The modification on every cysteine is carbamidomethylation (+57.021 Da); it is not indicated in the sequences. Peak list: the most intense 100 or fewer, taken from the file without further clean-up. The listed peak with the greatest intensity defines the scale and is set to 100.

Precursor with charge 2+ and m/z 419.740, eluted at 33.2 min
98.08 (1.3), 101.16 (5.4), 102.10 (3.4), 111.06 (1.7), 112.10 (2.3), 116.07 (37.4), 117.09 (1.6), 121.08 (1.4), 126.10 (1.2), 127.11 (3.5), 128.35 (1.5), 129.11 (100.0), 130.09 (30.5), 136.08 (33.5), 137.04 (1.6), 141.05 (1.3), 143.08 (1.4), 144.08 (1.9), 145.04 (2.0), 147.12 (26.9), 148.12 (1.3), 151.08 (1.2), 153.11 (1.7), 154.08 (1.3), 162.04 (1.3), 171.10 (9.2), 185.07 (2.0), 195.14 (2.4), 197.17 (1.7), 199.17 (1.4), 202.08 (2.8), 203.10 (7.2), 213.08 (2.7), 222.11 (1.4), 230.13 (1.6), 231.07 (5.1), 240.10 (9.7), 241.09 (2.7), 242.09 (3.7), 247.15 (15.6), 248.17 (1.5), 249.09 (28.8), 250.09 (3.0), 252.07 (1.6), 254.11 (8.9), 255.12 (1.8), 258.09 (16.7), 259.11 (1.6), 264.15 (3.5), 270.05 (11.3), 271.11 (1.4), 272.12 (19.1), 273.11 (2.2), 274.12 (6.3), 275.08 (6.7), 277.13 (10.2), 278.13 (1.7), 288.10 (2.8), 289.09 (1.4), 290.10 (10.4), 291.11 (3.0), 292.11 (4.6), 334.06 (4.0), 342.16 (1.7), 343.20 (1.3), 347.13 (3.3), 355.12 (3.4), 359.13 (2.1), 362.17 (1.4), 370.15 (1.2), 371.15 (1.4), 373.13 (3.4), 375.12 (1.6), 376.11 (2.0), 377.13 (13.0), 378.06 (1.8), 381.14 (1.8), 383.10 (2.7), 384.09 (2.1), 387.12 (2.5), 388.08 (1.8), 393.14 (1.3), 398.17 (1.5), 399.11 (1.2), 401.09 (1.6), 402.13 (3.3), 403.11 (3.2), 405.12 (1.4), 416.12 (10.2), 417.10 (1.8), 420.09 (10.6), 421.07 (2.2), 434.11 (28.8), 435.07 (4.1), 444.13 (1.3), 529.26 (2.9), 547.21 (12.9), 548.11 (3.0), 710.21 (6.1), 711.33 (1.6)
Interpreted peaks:
147.12,y(1)
290.10,y(2)
377.13,y(3)
434.11,y(4)
547.21,y(5)
710.21,y(6)
292.11,b(2)
129.11,y(1)-H2O
272.12,y(2)-H2O
359.13,y(3)-H2O
416.12,y(4)-H2O
529.26,y(5)-H2O
275.08,b(2)-NH3
387.12,b(3)-H2O
264.15,a(2)
136.08,imm Y
378.06,y(3) isotope
435.07,y(4) isotope
548.11,y(5) isotope
711.33,y(6) isotope
Best match: KYIGSE[Methyl]K (prob. 90%)
Chemical formula: C38H63N9O12; Theoretical neutral mass: 837.4596 Da; Matched intensity: 46%; Backbone bonds with an ion: 6 of 6; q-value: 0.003; From protein: Putative major head protein (ORF122, F1D1E5); Residues: 67-73; Observed mass: 837.465 Da

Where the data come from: The study covers Vibrio cholerae O1 biovar El Tor str. N16961 and Vibrio phage ICP1_2006_E. Recorded for this sample: strain: ICP1_2006_Dha_E deltaCRISPR deltacas2-3; material: purified ICP1 virions; genotype: PLE-negative host; treatment: infection with ICP1_2006_Dha_E deltaCRISPR deltacas2-3 at MOI 2.5. Protease: trypsin. Measured on Orbitrap Fusion Lumos (HCD). Expect fragment mass errors of up to 0.5 m/z.